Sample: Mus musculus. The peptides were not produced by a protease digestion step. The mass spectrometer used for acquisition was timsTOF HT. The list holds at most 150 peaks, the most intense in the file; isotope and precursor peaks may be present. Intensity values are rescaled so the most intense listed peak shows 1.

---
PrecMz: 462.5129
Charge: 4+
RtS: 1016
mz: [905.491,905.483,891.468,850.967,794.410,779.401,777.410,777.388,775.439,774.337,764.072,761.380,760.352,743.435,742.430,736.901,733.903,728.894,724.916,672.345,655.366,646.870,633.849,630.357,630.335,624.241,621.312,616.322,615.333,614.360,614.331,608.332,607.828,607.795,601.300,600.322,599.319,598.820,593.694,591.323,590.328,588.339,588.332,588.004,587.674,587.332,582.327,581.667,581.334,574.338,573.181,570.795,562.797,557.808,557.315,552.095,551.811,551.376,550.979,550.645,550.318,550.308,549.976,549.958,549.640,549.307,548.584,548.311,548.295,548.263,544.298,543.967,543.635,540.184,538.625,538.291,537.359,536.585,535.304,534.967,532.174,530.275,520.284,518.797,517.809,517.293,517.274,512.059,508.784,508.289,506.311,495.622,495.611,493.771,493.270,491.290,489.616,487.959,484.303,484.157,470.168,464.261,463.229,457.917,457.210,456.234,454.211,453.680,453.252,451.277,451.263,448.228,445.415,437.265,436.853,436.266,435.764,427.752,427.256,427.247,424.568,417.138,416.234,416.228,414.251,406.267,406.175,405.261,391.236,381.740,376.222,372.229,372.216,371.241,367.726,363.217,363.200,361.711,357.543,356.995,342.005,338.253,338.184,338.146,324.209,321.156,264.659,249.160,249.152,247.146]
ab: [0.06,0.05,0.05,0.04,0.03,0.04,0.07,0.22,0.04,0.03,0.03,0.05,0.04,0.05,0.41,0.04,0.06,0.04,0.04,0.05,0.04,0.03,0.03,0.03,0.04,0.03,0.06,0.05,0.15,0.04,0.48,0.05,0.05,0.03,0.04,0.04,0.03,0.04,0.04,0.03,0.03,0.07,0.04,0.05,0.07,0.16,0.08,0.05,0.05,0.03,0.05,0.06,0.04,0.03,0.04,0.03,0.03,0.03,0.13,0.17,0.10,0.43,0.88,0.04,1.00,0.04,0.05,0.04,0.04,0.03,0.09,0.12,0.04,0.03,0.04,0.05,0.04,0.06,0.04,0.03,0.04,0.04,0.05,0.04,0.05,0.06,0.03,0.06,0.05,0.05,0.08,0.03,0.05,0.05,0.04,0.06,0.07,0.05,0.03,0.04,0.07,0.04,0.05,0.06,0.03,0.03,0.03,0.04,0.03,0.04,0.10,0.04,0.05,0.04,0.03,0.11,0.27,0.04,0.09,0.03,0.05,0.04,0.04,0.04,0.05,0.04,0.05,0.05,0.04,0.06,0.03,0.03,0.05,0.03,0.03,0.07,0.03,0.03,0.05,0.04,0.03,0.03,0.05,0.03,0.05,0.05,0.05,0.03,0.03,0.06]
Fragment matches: y12^3 = 549.640, y12^3 M+1 = 549.976, y4 = 614.331, y12^3 M+2 = 550.308, y5 = 742.430, y6^2 = 435.764, y12^3 M+3 = 550.645, y13^3 = 587.332, y4 M+1 = 615.333, y6^2 M+1 = 436.266, y3 = 451.263, y6-NH3^2 = 427.256, y11-NH3^2 = 733.903, b4 = 520.284, y7^2 M+1 = 493.771, y9^2 = 607.828, y5 M+1 = 743.435, y9^2 M+1 = 608.332, y2 = 338.184, y2-NH3 = 321.156, y7^2 = 493.270, y8-H2O^2 = 548.295, y8^2 = 557.315, y9-H2O^2 = 598.820, y10-H2O^2 = 655.366, internal RLT = 371.241, y5-NH3^2 = 363.200, y9-H2O^2 M+1 = 599.319
ID: SLYRLTQDKKYLYR
ID confidence: firm, 99%
Other candidates: none found
PTMs: none | Molecular formula: C85H135N23O23 | Calculated mass: 1846.0101 Da | Precursor mass error: +6.7 ppm | Explained intensity: 46% | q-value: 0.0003 | From protein: LanC-like protein 2 (Lancl2, Q9JJK2) | Residues: 379-392 | Organism: Mus musculus | Measured neutral mass: 1846.022 Da | Order not shown by the fragments: Y3-R4, Y13-R14